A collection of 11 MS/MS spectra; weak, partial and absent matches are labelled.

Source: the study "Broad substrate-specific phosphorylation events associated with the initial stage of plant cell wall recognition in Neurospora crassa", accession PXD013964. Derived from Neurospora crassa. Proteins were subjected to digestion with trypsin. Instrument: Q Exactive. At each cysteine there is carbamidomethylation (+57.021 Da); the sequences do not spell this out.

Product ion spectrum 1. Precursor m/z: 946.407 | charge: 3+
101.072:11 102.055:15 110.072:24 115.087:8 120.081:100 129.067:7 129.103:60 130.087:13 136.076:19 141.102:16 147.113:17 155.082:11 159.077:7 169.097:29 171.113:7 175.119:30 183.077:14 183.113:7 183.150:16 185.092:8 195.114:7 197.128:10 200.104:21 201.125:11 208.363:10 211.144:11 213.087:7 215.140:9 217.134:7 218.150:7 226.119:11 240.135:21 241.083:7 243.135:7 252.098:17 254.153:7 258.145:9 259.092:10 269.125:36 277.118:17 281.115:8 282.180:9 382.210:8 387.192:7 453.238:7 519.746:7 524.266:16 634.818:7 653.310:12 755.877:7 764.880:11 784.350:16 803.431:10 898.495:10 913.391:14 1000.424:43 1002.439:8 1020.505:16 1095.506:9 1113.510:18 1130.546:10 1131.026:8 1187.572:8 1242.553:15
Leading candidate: AQS[Phospho]LAGHRPS[Phospho]STELEISEMEAMFR
Confidence: outside chance
Also possible: AQS[Phospho]LAGHRPSS[Phospho]TELEISEMEAMFR (outside chance); AQS[Phospho]LAGHRPSST[Phospho]ELEISEMEAMFR (outside chance)
These differ only in where the modification sits.
Protein match: Uncharacterized protein (NCU02272, Q7S594)
Species: Neurospora crassa
Interpreted peaks for the first candidate:
101.072 11 Imm-Q
102.055 15 Imm-E
110.072 24 Imm-H
115.087 8 n/a
120.081 100 Imm-F
129.067 7 int AG
129.103 60 n/a
130.087 13 n/a
136.076 19 n/a
141.102 16 n/a
147.113 17 n/a
155.082 11 n/a
159.077 7 n/a
169.097 29 n/a
171.113 7 n/a
175.119 30 y1
183.077 14 b2-NH3
183.113 7 int IS-H2O
183.150 16 n/a
185.092 8 n/a
195.114 7 n/a
197.128 10 n/a
200.104 21 b2
201.125 11 int IS
208.363 10 n/a
211.144 11 n/a
213.087 7 n/a
215.140 9 int EL-CO
217.134 7 n/a
218.150 7 n/a
226.119 11 n/a
240.135 21 n/a
241.083 7 n/a
243.135 7 int EL
252.098 17 n/a
254.153 7 n/a
258.145 9 n/a
259.092 10 n/a
269.125 36 b3-H3PO4
277.118 17 n/a
281.115 8 n/a
282.180 9 n/a
382.210 8 b4-H3PO4
387.192 7 n/a
453.238 7 n/a
519.746 7 n/a
524.266 16 y4
634.818 7 n/a
653.310 12 y5
755.877 7 n/a
764.880 11 n/a
784.350 16 y6
803.431 10 b8-H3PO4
898.495 10 n/a
913.391 14 y7
1000.424 43 y8
1002.439 8 n/a
1020.505 16 n/a
1095.506 9 y9-H2O
1113.510 18 y9
1130.546 10 n/a
1131.026 8 n/a
1187.572 8 n/a
1242.553 15 y10

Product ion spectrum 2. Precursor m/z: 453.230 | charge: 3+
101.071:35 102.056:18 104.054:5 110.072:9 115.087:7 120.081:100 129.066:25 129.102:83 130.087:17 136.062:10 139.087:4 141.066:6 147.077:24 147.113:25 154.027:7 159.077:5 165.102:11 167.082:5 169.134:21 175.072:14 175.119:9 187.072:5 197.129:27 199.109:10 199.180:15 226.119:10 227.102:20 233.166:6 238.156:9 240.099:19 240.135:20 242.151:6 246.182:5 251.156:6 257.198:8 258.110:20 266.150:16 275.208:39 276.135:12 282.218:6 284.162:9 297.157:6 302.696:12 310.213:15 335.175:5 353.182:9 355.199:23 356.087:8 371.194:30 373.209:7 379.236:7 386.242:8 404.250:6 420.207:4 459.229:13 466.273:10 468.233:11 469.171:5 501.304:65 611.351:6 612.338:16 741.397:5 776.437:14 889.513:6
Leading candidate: SST[Phospho]LIFQPEKK
Confidence: favoured
Also possible: SS[Phospho]TLIFQPEKK (outside chance); S[Phospho]STLIFQPEKK (outside chance)
These differ only in where the modification sits.
Protein match: Calcineurin binding protein (NCU01504, Q1K5K7)
Species: Neurospora crassa
Interpreted peaks for the first candidate:
101.071 35 Imm-Q
102.056 18 Imm-E
104.054 5 n/a
110.072 9 n/a
115.087 7 n/a
120.081 100 Imm-F
129.066 25 n/a
129.102 83 y1-H2O
130.087 17 y1-NH3
136.062 10 n/a
139.087 4 n/a
141.066 6 n/a
147.077 24 a2
147.113 25 y1
154.027 7 n/a
159.077 5 n/a
165.102 11 n/a
167.082 5 n/a
169.134 21 n/a
175.072 14 b2
175.119 9 n/a
187.072 5 n/a
197.129 27 n/a
199.109 10 int PE-CO
199.180 15 n/a
226.119 10 int QP
227.102 20 int PE
233.166 6 n/a
238.156 9 n/a
240.099 19 n/a
240.135 20 n/a
242.151 6 y4-H2O++
246.182 5 n/a
251.156 6 y4++
257.198 8 y2-H2O
258.110 20 b3-H3PO4
266.150 16 n/a
275.208 39 y2
276.135 12 int FQ
282.218 6 n/a
284.162 9 n/a
297.157 6 n/a
302.696 12 n/a
310.213 15 n/a
335.175 5 n/a
353.182 9 n/a
355.199 23 int PEK
356.087 8 b3
371.194 30 b4-H3PO4
373.209 7 n/a
379.236 7 n/a
386.242 8 y3-H2O
404.250 6 y3
420.207 4 n/a
459.229 13 n/a
466.273 10 n/a
468.233 11 n/a
469.171 5 b4
501.304 65 y4
611.351 6 y5-H2O
612.338 16 y5-NH3
741.397 5 n/a
776.437 14 y6
889.513 6 y7

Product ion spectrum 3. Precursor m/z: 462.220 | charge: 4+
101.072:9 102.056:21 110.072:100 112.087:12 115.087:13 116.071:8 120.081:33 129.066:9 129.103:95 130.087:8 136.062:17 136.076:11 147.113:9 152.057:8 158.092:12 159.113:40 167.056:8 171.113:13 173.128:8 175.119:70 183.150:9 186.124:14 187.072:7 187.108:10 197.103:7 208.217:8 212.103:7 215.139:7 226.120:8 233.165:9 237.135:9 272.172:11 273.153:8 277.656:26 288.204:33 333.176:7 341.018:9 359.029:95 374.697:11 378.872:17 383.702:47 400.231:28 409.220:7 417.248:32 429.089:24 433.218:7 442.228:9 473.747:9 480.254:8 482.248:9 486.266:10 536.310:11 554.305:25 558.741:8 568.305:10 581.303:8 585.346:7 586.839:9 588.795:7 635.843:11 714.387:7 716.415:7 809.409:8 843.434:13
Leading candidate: GRERPS[Phospho]TPTTEHELR
Confidence: uncertain
Also possible: GRERPST[Phospho]PTTEHELR (uncertain)
These differ only in where the modification sits.
Protein match: Chitin synthase regulator 3 (NCU02351, V5IML5)
Species: Neurospora crassa
Interpreted peaks for the first candidate:
101.072 9 n/a
102.056 21 Imm-E
110.072 100 Imm-H
112.087 12 Imm-R-NH3
115.087 13 n/a
116.071 8 n/a
120.081 33 n/a
129.066 9 n/a
129.103 95 n/a
130.087 8 n/a
136.062 17 n/a
136.076 11 n/a
147.113 9 n/a
152.057 8 n/a
158.092 12 y1-NH3
159.113 40 n/a
167.056 8 n/a
171.113 13 n/a
173.128 8 n/a
175.119 70 y1
183.150 9 n/a
186.124 14 n/a
187.072 7 n/a
187.108 10 n/a
197.103 7 b2-NH3
208.217 8 n/a
212.103 7 n/a
215.139 7 n/a
226.120 8 n/a
233.165 9 n/a
237.135 9 n/a
272.172 11 n/a
273.153 8 n/a
277.656 26 y4++
288.204 33 y2
333.176 7 b6-H3PO4++
341.018 9 n/a
359.029 95 n/a
374.697 11 n/a
378.872 17 n/a
383.702 47 b7-H3PO4++
400.231 28 n/a
409.220 7 n/a
417.248 32 y3
429.089 24 n/a
433.218 7 n/a
442.228 9 n/a
473.747 9 n/a
480.254 8 n/a
482.248 9 b4-NH3
486.266 10 n/a
536.310 11 n/a
554.305 25 y4
558.741 8 n/a
568.305 10 n/a
581.303 8 n/a
585.346 7 n/a
586.839 9 n/a
588.795 7 n/a
635.843 11 n/a
714.387 7 n/a
716.415 7 n/a
809.409 8 n/a
843.434 13 n/a

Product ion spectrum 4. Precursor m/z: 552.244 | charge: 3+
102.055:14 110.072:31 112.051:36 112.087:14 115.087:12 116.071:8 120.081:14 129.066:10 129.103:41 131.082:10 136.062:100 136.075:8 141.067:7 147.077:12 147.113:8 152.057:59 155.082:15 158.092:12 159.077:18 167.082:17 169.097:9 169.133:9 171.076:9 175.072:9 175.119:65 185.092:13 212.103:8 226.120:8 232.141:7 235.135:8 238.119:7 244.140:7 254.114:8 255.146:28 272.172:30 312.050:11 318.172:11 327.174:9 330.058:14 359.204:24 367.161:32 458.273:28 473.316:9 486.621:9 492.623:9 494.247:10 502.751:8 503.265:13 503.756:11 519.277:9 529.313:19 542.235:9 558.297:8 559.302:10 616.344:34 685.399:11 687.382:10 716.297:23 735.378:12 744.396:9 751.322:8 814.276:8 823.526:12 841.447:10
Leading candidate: SSS[Phospho]NRSDPGASAVSPR
Confidence: uncertain
Also possible: SSSNRS[Phospho]DPGASAVSPR (outside chance); SS[Phospho]SNRSDPGASAVSPR (outside chance); S[Phospho]SSNRSDPGASAVSPR (outside chance)
These differ only in where the modification sits.
Protein match: HECT-type E3 ubiquitin transferase (NCU06756, V5IPD6)
Species: Neurospora crassa
Interpreted peaks for the first candidate:
102.055 14 n/a
110.072 31 n/a
112.051 36 n/a
112.087 14 Imm-R-NH3
115.087 12 n/a
116.071 8 n/a
120.081 14 n/a
129.066 10 n/a
129.103 41 n/a
131.082 10 n/a
136.062 100 n/a
136.075 8 n/a
141.067 7 n/a
147.077 12 a2
147.113 8 n/a
152.057 59 n/a
155.082 15 n/a
158.092 12 y1-NH3
159.077 18 n/a
167.082 17 n/a
169.097 9 n/a
169.133 9 n/a
171.076 9 n/a
175.072 9 b2
175.119 65 y1
185.092 13 n/a
212.103 8 n/a
226.120 8 int PGA
232.141 7 n/a
235.135 8 n/a
238.119 7 n/a
244.140 7 n/a
254.114 8 n/a
255.146 28 y2-NH3
272.172 30 y2
312.050 11 n/a
318.172 11 n/a
327.174 9 n/a
330.058 14 n/a
359.204 24 y3
367.161 32 n/a
458.273 28 y4
473.316 9 n/a
486.621 9 n/a
492.623 9 n/a
494.247 10 n/a
502.751 8 n/a
503.265 13 n/a
503.756 11 n/a
519.277 9 n/a
529.313 19 y5
542.235 9 n/a
558.297 8 n/a
559.302 10 n/a
616.344 34 y6
685.399 11 n/a
687.382 10 y7
716.297 23 b7-H3PO4
735.378 12 n/a
744.396 9 y8
751.322 8 n/a
814.276 8 b7
823.526 12 n/a
841.447 10 y9

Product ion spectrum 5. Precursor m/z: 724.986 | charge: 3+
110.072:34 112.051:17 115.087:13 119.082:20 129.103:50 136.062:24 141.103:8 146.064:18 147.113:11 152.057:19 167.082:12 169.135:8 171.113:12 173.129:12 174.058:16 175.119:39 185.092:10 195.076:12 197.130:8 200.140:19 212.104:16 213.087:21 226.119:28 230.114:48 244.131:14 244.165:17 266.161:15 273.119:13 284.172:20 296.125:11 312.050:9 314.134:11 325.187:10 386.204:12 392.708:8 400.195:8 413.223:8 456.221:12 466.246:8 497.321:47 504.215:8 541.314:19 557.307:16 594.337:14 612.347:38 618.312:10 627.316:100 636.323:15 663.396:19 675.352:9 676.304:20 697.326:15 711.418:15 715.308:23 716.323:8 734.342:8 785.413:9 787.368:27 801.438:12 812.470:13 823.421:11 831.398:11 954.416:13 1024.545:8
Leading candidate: [Acetyl]-MDKSPNITASASS[Phospho]PS[Phospho]PPKR
Confidence: favoured
Also possible: [Acetyl]-MDKSPNITASAS[Phospho]SPS[Phospho]PPKR (outside chance); [Acetyl]-MDKSPNITAS[Phospho]ASSPS[Phospho]PPKR (outside chance)
These differ only in where the modification sits.
Interpreted peaks for the first candidate:
110.072 34 n/a
112.051 17 n/a
115.087 13 n/a
119.082 20 n/a
129.103 50 n/a
136.062 24 n/a
141.103 8 n/a
146.064 18 a1
147.113 11 n/a
152.057 19 n/a
167.082 12 n/a
169.135 8 n/a
171.113 12 n/a
173.129 12 n/a
174.058 16 b1
175.119 39 y1
185.092 10 n/a
195.076 12 n/a
197.130 8 n/a
200.140 19 n/a
212.104 16 n/a
213.087 21 n/a
226.119 28 n/a
230.114 48 n/a
244.131 14 n/a
244.165 17 n/a
266.161 15 n/a
273.119 13 n/a
284.172 20 n/a
296.125 11 n/a
312.050 9 n/a
314.134 11 n/a
325.187 10 n/a
386.204 12 n/a
392.708 8 n/a
400.195 8 n/a
413.223 8 n/a
456.221 12 b8-H2O++
466.246 8 n/a
497.321 47 y4
504.215 8 b4
541.314 19 n/a
557.307 16 n/a
594.337 14 n/a
612.347 38 n/a
618.312 10 n/a
627.316 100 n/a
636.323 15 n/a
663.396 19 y6-H3PO4
675.352 9 n/a
676.304 20 n/a
697.326 15 n/a
711.418 15 n/a
715.308 23 b6
716.323 8 n/a
734.342 8 n/a
785.413 9 n/a
787.368 27 n/a
801.438 12 n/a
812.470 13 n/a
823.421 11 n/a
831.398 11 n/a
954.416 13 n/a
1024.545 8 n/a

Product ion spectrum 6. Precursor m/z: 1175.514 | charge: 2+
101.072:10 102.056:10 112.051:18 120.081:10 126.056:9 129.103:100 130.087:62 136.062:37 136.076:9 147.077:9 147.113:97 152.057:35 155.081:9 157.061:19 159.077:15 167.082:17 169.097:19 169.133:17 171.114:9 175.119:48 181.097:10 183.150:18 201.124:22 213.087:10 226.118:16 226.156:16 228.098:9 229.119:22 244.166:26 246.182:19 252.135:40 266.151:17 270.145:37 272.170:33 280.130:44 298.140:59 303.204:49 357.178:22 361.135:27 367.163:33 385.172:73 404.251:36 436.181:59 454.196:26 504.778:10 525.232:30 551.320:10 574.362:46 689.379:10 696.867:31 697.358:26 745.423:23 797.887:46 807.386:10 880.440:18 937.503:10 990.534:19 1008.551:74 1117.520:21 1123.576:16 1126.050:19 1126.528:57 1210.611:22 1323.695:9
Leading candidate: [Gln->pyro-Glu]-QSVSSADSDS[Phospho]LSDYRDGLTGVK
Confidence: favoured
Also possible: [Gln->pyro-Glu]-QSVSSADS[Phospho]DSLSDYRDGLTGVK (outside chance)
These differ only in where the modification sits.
Protein match: Developmental regulator flbA (NCU08319, V5IQ27)
Species: Neurospora crassa
Interpreted peaks for the first candidate:
101.072 10 Imm-Q
102.056 10 n/a
112.051 18 n/a
120.081 10 n/a
126.056 9 n/a
129.103 100 y1-H2O
130.087 62 y1-NH3
136.062 37 n/a
136.076 9 Imm-Y
147.077 9 n/a
147.113 97 y1
152.057 35 n/a
155.081 9 n/a
157.061 19 n/a
159.077 15 int SA
167.082 17 n/a
169.097 19 n/a
169.133 17 n/a
171.114 9 int GL
175.119 48 n/a
181.097 10 n/a
183.150 18 n/a
201.124 22 int LS
213.087 10 n/a
226.118 16 n/a
226.156 16 n/a
228.098 9 n/a
229.119 22 n/a
244.166 26 n/a
246.182 19 y2
252.135 40 n/a
266.151 17 n/a
270.145 37 a3
272.170 33 n/a
280.130 44 b3-H2O
298.140 59 b3
303.204 49 y3
357.178 22 a4
361.135 27 int SSAD
367.163 33 b4-H2O
385.172 73 b4
404.251 36 y4
436.181 59 n/a
454.196 26 b5-H2O
504.778 10 n/a
525.232 30 b6-H2O
551.320 10 n/a
574.362 46 y6
689.379 10 y7
696.867 31 y13-H3PO4++
697.358 26 n/a
745.423 23 n/a
797.887 46 y15-H3PO4++
807.386 10 n/a
880.440 18 n/a
937.503 10 n/a
990.534 19 y9-H2O
1008.551 74 y9
1117.520 21 n/a
1123.576 16 y10
1126.050 19 n/a
1126.528 57 prec-H3PO4++
1210.611 22 y11
1323.695 9 y12

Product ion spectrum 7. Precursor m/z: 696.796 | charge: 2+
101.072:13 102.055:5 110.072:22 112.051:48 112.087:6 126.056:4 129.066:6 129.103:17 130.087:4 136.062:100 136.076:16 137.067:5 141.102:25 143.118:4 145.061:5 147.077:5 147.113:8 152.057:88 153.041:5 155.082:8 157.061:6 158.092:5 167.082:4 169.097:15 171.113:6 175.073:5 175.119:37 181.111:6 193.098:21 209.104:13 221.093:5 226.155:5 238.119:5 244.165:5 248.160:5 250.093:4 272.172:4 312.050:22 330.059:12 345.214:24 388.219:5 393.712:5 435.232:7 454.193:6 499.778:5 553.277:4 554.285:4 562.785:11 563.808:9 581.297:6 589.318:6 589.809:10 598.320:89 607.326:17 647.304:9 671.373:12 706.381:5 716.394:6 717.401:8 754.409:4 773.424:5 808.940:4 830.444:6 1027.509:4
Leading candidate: GYQGNS[Phospho]PTYPTK
Confidence: probable
Also possible: -
Chemical formula: C58H86N15O23P
Calculated mass: 1391.5759 Da
Protein match: Poly(A)+ RNA export protein (NCU04288, Q7S7P1)
Species: Neurospora crassa
Stretches of unproven order: G1-Y2, Q3-S6, P7-Y9
Interpreted peaks:
101.072 13 Imm-Q
102.055 5 n/a
110.072 22 n/a
112.051 48 n/a
112.087 6 n/a
126.056 4 n/a
129.066 6 n/a
129.103 17 y1-H2O
130.087 4 y1-NH3
136.062 100 n/a
136.076 16 Imm-Y
137.067 5 n/a
141.102 25 n/a
143.118 4 n/a
145.061 5 n/a
147.077 5 n/a
147.113 8 y1
152.057 88 n/a
153.041 5 n/a
155.082 8 n/a
157.061 6 n/a
158.092 5 n/a
167.082 4 n/a
169.097 15 n/a
171.113 6 n/a
175.073 5 n/a
175.119 37 n/a
181.111 6 n/a
193.098 21 a2
209.104 13 n/a
221.093 5 b2
226.155 5 n/a
238.119 5 n/a
244.165 5 n/a
248.160 5 y2
250.093 4 n/a
272.172 4 n/a
312.050 22 n/a
330.059 12 n/a
345.214 24 y3
388.219 5 n/a
393.712 5 n/a
435.232 7 n/a
454.193 6 n/a
499.778 5 n/a
553.277 4 n/a
554.285 4 n/a
562.785 11 n/a
563.808 9 n/a
581.297 6 n/a
589.318 6 n/a
589.809 10 n/a
598.320 89 n/a
607.326 17 n/a
647.304 9 n/a
671.373 12 n/a
706.381 5 y6
716.394 6 n/a
717.401 8 n/a
754.409 4 n/a
773.424 5 n/a
808.940 4 n/a
830.444 6 n/a
1027.509 4 n/a

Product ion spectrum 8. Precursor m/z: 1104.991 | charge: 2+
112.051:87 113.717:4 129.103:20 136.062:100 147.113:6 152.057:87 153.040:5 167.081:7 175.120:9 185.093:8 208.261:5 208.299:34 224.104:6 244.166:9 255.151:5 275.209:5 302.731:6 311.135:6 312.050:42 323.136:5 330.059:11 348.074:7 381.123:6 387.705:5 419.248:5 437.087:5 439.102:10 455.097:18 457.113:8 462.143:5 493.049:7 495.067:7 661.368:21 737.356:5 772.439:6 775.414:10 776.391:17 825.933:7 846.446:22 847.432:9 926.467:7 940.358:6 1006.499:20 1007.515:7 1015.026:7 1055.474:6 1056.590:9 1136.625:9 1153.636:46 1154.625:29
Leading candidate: DGSDSPSGSVS[Phospho]PPIANGTNNKK
Confidence: uncertain
Also possible: DGSDSPSGS[Phospho]VSPPIANGTNNKK (outside chance); DGSDS[Phospho]PSGSVSPPIANGTNNKK (outside chance); DGSDSPS[Phospho]GSVSPPIANGTNNKK (outside chance)
These differ only in where the modification sits.
Protein match: GTP cyclohydrolase 1 (gch-1, P51599)
Species: Neurospora crassa
Interpreted peaks for the first candidate:
112.051 87 n/a
113.717 4 n/a
129.103 20 y1-H2O
136.062 100 n/a
147.113 6 y1
152.057 87 n/a
153.040 5 n/a
167.081 7 n/a
175.120 9 n/a
185.093 8 n/a
208.261 5 n/a
208.299 34 n/a
224.104 6 n/a
244.166 9 n/a
255.151 5 n/a
275.209 5 y2
302.731 6 n/a
311.135 6 n/a
312.050 42 n/a
323.136 5 n/a
330.059 11 n/a
348.074 7 n/a
381.123 6 n/a
387.705 5 n/a
419.248 5 n/a
437.087 5 n/a
439.102 10 n/a
455.097 18 n/a
457.113 8 n/a
462.143 5 b5
493.049 7 n/a
495.067 7 n/a
661.368 21 y6
737.356 5 n/a
772.439 6 n/a
775.414 10 y7
776.391 17 n/a
825.933 7 n/a
846.446 22 y8
847.432 9 n/a
926.467 7 y19-H3PO4++
940.358 6 n/a
1006.499 20 n/a
1007.515 7 n/a
1015.026 7 n/a
1055.474 6 n/a
1056.590 9 y10
1136.625 9 y11-NH3
1153.636 46 y11
1154.625 29 n/a

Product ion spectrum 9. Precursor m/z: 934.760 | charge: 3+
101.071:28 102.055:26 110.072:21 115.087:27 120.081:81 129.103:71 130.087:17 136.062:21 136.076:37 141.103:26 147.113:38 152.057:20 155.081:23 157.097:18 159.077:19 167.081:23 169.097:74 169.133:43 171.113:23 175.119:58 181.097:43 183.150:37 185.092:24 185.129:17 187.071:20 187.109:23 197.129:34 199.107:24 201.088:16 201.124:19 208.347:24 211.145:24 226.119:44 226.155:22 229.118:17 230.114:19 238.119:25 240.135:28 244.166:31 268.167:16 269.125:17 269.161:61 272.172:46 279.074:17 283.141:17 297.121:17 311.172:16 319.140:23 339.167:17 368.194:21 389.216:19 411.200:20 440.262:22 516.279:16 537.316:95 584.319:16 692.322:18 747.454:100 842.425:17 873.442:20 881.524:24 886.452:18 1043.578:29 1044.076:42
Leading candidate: KPETGTIDLTGTDDEEDS[Phospho]APLPPAPR
Confidence: favoured
Also possible: KPETGTIDLT[Phospho]GTDDEEDSAPLPPAPR (outside chance); KPETGTIDLTGT[Phospho]DDEEDSAPLPPAPR (outside chance)
These differ only in where the modification sits.
Protein match: polynucleotide adenylyltransferase (NCU05588, Q7S6X5)
Species: Neurospora crassa
Interpreted peaks for the first candidate:
101.071 28 n/a
102.055 26 Imm-E
110.072 21 n/a
115.087 27 n/a
120.081 81 n/a
129.103 71 n/a
130.087 17 n/a
136.062 21 n/a
136.076 37 n/a
141.103 26 n/a
147.113 38 n/a
152.057 20 n/a
155.081 23 n/a
157.097 18 n/a
159.077 19 n/a
167.081 23 n/a
169.097 74 b3-H2O++
169.133 43 n/a
171.113 23 n/a
175.119 58 y1
181.097 43 n/a
183.150 37 n/a
185.092 24 n/a
185.129 17 n/a
187.071 20 n/a
187.109 23 n/a
197.129 34 n/a
199.107 24 n/a
201.088 16 n/a
201.124 19 n/a
208.347 24 n/a
211.145 24 n/a
226.119 44 n/a
226.155 22 b2
229.118 17 n/a
230.114 19 n/a
238.119 25 n/a
240.135 28 n/a
244.166 31 n/a
268.167 16 n/a
269.125 17 n/a
269.161 61 y5++
272.172 46 y2
279.074 17 n/a
283.141 17 n/a
297.121 17 n/a
311.172 16 n/a
319.140 23 n/a
339.167 17 n/a
368.194 21 n/a
389.216 19 n/a
411.200 20 n/a
440.262 22 y4
516.279 16 n/a
537.316 95 y5
584.319 16 n/a
692.322 18 n/a
747.454 100 y7
842.425 17 b8
873.442 20 n/a
881.524 24 n/a
886.452 18 n/a
1043.578 29 n/a
1044.076 42 n/a

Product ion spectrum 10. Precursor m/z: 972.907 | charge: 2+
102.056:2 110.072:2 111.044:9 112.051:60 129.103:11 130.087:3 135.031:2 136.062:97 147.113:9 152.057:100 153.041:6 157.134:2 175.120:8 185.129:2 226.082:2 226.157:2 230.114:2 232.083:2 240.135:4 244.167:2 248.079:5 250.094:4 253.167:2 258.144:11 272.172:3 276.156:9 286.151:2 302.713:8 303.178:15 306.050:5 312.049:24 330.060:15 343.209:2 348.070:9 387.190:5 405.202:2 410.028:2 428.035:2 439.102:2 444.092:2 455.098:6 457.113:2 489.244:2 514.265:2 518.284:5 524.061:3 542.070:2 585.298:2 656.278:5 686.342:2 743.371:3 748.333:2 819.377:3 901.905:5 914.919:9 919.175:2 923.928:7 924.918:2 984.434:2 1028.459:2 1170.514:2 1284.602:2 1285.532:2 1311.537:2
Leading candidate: IRDEATGTS[Phospho]DGEDLEEK
Confidence: uncertain
Also possible: IRDEATGT[Phospho]SDGEDLEEK (outside chance)
These differ only in where the modification sits.
Protein match: Uncharacterized protein (NCU00654, Q7SHZ8)
Species: Neurospora crassa
Interpreted peaks for the first candidate:
102.056 2 Imm-E
110.072 2 n/a
111.044 9 n/a
112.051 60 n/a
129.103 11 y1-H2O
130.087 3 y1-NH3
135.031 2 n/a
136.062 97 n/a
147.113 9 y1
152.057 100 n/a
153.041 6 n/a
157.134 2 n/a
175.120 8 n/a
185.129 2 n/a
226.082 2 n/a
226.157 2 n/a
230.114 2 n/a
232.083 2 n/a
240.135 4 n/a
244.167 2 n/a
248.079 5 n/a
250.094 4 n/a
253.167 2 b2-NH3
258.144 11 y2-H2O
272.172 3 n/a
276.156 9 y2
286.151 2 n/a
302.713 8 n/a
303.178 15 n/a
306.050 5 n/a
312.049 24 n/a
330.060 15 n/a
343.209 2 n/a
348.070 9 n/a
387.190 5 y3-H2O
405.202 2 y3
410.028 2 n/a
428.035 2 n/a
439.102 2 n/a
444.092 2 n/a
455.098 6 n/a
457.113 2 n/a
489.244 2 n/a
514.265 2 b4
518.284 5 y4
524.061 3 n/a
542.070 2 n/a
585.298 2 b5
656.278 5 n/a
686.342 2 b6
743.371 3 b7
748.333 2 n/a
819.377 3 y7
901.905 5 n/a
914.919 9 n/a
919.175 2 n/a
923.928 7 prec-H3PO4++
924.918 2 n/a
984.434 2 n/a
1028.459 2 b10-H3PO4
1170.514 2 n/a
1284.602 2 n/a
1285.532 2 n/a
1311.537 2 n/a

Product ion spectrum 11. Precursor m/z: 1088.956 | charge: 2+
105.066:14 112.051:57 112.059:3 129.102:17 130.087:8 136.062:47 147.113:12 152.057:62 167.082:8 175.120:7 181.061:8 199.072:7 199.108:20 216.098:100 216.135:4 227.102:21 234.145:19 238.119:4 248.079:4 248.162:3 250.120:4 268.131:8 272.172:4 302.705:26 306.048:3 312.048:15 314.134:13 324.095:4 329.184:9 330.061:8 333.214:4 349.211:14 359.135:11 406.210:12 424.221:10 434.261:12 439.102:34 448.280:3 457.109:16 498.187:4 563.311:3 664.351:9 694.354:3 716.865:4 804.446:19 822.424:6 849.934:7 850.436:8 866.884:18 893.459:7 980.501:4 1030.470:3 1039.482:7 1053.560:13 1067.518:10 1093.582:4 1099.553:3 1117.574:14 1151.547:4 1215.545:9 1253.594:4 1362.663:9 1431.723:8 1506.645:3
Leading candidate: SQIPESS[Phospho]DGESSASATETVSK
Confidence: uncertain
Also possible: SQIPES[Phospho]SDGESSASATETVSK (uncertain)
These differ only in where the modification sits.
Protein match: Delta(24(24(1)))-sterol reductase (NCU01333, Q7S7W3)
Species: Neurospora crassa
Interpreted peaks for the first candidate:
105.066 14 n/a
112.051 57 n/a
112.059 3 n/a
129.102 17 y1-H2O
130.087 8 y1-NH3
136.062 47 n/a
147.113 12 y1
152.057 62 n/a
167.082 8 n/a
175.120 7 n/a
181.061 8 n/a
199.072 7 b2-NH3
199.108 20 n/a
216.098 100 b2
216.135 4 y2-H2O
227.102 21 n/a
234.145 19 y2
238.119 4 n/a
248.079 4 n/a
248.162 3 n/a
250.120 4 n/a
268.131 8 n/a
272.172 4 n/a
302.705 26 n/a
306.048 3 n/a
312.048 15 n/a
314.134 13 int PES
324.095 4 n/a
329.184 9 b3
330.061 8 n/a
333.214 4 y3
349.211 14 n/a
359.135 11 n/a
406.210 12 n/a
424.221 10 n/a
434.261 12 y4
439.102 34 n/a
448.280 3 n/a
457.109 16 n/a
498.187 4 n/a
563.311 3 y5
664.351 9 y6
694.354 3 n/a
716.865 4 n/a
804.446 19 n/a
822.424 6 y8
849.934 7 n/a
850.436 8 n/a
866.884 18 n/a
893.459 7 y9
980.501 4 y10
1030.470 3 n/a
1039.482 7 n/a
1053.560 13 n/a
1067.518 10 y11
1093.582 4 n/a
1099.553 3 n/a
1117.574 14 n/a
1151.547 4 n/a
1215.545 9 n/a
1253.594 4 y13
1362.663 9 n/a
1431.723 8 n/a
1506.645 3 n/a